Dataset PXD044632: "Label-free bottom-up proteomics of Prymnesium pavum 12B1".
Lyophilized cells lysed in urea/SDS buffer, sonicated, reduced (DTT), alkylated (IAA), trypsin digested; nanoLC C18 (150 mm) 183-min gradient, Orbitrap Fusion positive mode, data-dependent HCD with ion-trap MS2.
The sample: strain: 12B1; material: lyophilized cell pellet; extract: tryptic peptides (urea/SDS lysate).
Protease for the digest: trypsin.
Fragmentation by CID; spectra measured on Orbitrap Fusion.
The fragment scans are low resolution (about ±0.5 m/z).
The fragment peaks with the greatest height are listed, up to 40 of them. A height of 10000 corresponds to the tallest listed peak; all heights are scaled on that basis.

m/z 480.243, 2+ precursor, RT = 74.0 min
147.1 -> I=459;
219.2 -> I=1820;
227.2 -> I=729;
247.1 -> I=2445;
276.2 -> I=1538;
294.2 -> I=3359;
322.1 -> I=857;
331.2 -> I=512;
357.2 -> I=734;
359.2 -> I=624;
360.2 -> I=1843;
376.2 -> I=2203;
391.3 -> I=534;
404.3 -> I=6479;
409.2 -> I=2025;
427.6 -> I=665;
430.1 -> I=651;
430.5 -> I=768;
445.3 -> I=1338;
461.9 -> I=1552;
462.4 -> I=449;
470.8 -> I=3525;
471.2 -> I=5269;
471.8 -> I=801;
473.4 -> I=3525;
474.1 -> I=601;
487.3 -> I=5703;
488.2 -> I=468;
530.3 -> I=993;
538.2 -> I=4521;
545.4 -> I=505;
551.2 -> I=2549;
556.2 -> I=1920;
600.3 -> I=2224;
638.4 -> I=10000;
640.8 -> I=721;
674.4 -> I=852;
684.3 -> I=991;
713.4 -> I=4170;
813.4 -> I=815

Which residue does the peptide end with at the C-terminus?
Lysine, i.e. K.

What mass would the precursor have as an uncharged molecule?
With 1.00728 as the proton mass, (m/z − 1.00728) × 2 = 958.471 Da.

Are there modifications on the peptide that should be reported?
Yes, the following: cyclisation to pyroglutamate on the N-terminus.

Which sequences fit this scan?
(-17.03)-QPISFQEK
Estimated probability: 0.99

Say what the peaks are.
y1 (147.1) | y2 (276.2) | a3 (294.2) | b3 (322.1) | y6(2+) (376.2) | b4-H2O (391.3) | y3 (404.3) | b4 (409.2) | precursor-H2O(2+) (471.2) | b5-H2O (538.2) | y4 (551.2) | b5 (556.2) | y5 (638.4) | b6 (684.3) | b7 (813.4)

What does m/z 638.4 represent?
m/z 638.4 is y5: the last 5 residues (SFQEK), charge 1+.

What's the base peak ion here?
At m/z 638.4 the ion is y5, which denotes the last 5 residues (SFQEK), charge 1+.

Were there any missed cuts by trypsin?
Missed cleavages: none.